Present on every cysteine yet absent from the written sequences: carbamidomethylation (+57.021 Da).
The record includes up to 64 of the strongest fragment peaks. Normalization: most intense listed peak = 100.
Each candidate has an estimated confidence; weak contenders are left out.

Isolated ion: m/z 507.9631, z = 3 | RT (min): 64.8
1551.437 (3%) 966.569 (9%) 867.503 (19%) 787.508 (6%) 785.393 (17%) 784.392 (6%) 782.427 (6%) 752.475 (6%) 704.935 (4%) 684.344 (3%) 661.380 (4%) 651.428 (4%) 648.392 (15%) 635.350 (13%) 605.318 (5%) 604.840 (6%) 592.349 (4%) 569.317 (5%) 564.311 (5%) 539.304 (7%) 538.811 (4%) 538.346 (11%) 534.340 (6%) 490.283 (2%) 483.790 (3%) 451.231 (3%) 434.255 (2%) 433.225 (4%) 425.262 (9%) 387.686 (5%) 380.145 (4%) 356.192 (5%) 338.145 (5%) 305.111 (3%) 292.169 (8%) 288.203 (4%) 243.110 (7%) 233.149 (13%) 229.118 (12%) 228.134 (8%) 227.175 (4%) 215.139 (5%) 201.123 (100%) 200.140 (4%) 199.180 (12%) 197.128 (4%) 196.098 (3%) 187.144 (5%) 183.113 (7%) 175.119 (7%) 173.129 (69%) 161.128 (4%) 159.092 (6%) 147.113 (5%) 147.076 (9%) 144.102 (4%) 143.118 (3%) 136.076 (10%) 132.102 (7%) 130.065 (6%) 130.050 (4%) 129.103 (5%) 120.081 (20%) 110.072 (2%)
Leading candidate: SILNQVDTILHIR
Assignment confidence: confident, 99%
Alternative assignments: none found
Modifications: none | Formula: C67H116N20O20 | Mass error: -0.0 ppm | Share of listed intensity explained: 57% | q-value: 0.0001 | Protein: H15 domain-containing protein (PSYICH_LOCUS8712, A0A9P0CYG2) | Position in protein: 33-45 | Species: Psylliodes chrysocephalus
Labelled peaks: immonium H = 110.072 | a2 = 173.129 | y1 = 175.119 | b2-H2O = 183.113 | internal TI-CO = 187.144 | internal TI-H2O = 197.128 | internal IL-CO = 199.180 | internal LN-CO = 200.140 | b2 = 201.123 | internal TI = 215.139 | internal IL = 227.175 | internal LN = 228.134 | internal NQ = 243.110 | y2 = 288.203 | internal LNQ = 356.192 | y3 = 425.262 | y7^2 = 434.255 | y8^2 = 483.790 | y4 = 538.346 | y9-H2O^2 = 538.811 | y9-NH3^2 = 539.304 | y10^2 = 604.840 | y5 = 651.428 | y11^2 = 661.380 | y6 = 752.475 | y7 = 867.503 | y8 = 966.569

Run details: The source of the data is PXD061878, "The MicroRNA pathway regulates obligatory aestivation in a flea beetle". Sample species: Psylliodes chrysocephalus. Proteolysis was carried out with trypsin. Recorded with HCD fragmentation (instrument: Q Exactive).